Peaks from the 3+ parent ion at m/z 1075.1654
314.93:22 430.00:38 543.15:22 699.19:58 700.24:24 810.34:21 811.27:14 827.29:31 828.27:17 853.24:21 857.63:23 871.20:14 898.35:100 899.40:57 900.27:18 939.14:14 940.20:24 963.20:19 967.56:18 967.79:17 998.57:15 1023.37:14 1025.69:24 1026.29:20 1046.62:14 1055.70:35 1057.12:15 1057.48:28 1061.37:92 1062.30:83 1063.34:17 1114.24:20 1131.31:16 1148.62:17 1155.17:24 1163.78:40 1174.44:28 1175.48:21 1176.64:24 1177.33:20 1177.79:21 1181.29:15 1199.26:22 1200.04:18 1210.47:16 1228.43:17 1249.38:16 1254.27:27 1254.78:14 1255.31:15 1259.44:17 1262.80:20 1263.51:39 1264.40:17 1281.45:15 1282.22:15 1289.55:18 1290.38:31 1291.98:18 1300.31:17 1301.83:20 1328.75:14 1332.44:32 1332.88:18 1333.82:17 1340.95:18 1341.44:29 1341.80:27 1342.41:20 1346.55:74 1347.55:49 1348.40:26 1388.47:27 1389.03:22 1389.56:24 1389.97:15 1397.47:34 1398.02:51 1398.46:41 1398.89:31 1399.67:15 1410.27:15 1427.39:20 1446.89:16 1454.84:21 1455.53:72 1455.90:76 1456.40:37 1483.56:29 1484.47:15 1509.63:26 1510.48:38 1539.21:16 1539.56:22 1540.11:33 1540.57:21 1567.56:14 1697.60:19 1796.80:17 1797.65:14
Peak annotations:
| m/z | ion |
|---|---|
| 314.93 | y3 |
| 430.00 | y4 |
| 543.15 | y5 |
| 699.19 | y7 |
| 827.29 | y8 |
| 898.35 | y9 |
| 1061.37 | y10 |
| 1174.44 | y11 |
| 1289.55 | y12 |
| 1346.55 | y13 |
| 1509.63 | y14 |
| 1796.80 | y17 |
| 998.57 | y19²⁺ |
| 1055.70 | y20²⁺ |
| 1148.62 | y21²⁺ |
| 1301.83 | y24²⁺ |
| 1483.56 | y27²⁺ |
| 871.20 | b7 |
| 1114.24 | b9 |
| 1228.43 | b10 |
| 1427.39 | b12 |
| 857.63 | b15²⁺ |
| 967.79 | b17²⁺ |
| 1163.78 | b20²⁺ |
| 1263.51 | b22²⁺ |
| 1341.44 | b24²⁺ |
| 1398.02 | b25²⁺ |
| 1455.53 | b26²⁺ |
| 1539.21 | b28²⁺ |
| 853.24 | b7-H2O |
| 1281.45 | b11-H2O |
| 1510.48 | b13-H2O |
| 1567.56 | b14-H2O |
| 1388.47 | b25-H2O²⁺ |
| 700.24 | y7+i |
| 828.27 | y8+i |
| 899.40 | y9+i |
| 1175.48 | y11+i |
| 1347.55 | y13+i |
| 1797.65 | y17+i |
Peptide: EKSEFSYGWNAQTGEYGDLYAQGVIDPAK [99%]
Chemical formula: C145H207N35O49; Share of listed intensity explained: 49%; Bonds covered: 19 of 28; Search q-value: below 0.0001; Measured neutral mass: 3222.474 Da; Order taken from the database: E1-K2, S3-F5, S6-Y7, A11-Q12, T13-E15, G23-V24, P27-A28

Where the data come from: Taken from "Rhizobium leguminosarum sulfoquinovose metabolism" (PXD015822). The sample material stems from Rhizobium cf. leguminosarum. Experimental condition: material: whole cell lysate; treatment: sulfoquinovose. Proteolysis was carried out with trypsin. Which instrument and fragmentation? LTQ Orbitrap Elite and CID. MS2 resolution: low (0.5 m/z tolerance).